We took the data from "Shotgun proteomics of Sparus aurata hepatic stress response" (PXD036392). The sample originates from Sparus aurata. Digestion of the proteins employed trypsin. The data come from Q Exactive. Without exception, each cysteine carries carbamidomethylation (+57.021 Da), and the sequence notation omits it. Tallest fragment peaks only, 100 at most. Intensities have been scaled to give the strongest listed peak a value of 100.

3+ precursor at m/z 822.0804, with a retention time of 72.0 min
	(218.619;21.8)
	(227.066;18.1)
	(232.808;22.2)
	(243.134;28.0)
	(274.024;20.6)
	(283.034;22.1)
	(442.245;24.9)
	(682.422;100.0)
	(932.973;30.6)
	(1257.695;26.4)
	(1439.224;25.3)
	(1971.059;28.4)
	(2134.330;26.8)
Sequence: LEEDISSSMTNSTATSKPPVTLR
Match probability: 60%
Competing matches: none
Observed mass: 2463.219 Da
Marked peaks: [(682.422, "y6"), (1257.695, "y12"), (932.973, "y18^2"), (243.134, "b2")]